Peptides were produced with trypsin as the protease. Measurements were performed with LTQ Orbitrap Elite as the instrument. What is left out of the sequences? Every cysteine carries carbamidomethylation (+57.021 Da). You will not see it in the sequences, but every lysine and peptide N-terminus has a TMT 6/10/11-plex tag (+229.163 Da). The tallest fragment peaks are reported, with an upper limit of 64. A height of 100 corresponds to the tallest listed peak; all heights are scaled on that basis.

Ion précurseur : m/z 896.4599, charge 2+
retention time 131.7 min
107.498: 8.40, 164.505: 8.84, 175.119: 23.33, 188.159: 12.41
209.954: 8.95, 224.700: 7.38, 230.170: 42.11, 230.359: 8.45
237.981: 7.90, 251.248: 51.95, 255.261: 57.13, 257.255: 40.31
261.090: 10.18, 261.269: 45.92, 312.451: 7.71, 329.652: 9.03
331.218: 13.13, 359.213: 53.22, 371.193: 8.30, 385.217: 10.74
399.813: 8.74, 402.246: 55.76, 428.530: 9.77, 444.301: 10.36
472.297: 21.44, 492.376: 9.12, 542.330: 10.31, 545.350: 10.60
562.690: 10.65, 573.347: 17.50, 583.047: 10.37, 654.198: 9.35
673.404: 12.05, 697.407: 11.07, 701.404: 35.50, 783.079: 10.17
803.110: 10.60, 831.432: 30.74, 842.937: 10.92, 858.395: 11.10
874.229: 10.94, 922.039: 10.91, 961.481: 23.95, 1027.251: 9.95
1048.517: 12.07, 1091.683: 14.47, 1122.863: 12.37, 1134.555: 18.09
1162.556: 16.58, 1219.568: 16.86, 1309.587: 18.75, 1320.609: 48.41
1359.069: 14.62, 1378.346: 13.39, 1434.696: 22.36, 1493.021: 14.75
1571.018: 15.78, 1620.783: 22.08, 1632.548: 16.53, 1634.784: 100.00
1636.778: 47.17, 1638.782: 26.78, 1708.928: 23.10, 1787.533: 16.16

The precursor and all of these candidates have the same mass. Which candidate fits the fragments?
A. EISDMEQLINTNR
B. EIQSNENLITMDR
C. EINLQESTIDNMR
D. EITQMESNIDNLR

D, which is EITQMESNIDNLR. Matches (b and y ions) = 4 for A, 4 for B, 4 for C and 12 for D.

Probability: 99%
Peak labels: y3 at 402.246, b1 at 359.213, y11 at 1320.609, cleaved tag at 230.170, b4 at 701.404, y7 at 831.432, b6 at 961.481, y1 at 175.119, b2 at 472.297, b3 at 573.347, y10 at 1219.568, b8 at 1162.556, a1 at 331.218, b7 at 1048.517, a4 at 673.404, y3-NH3 at 385.217, a3 at 545.350, a2 at 444.301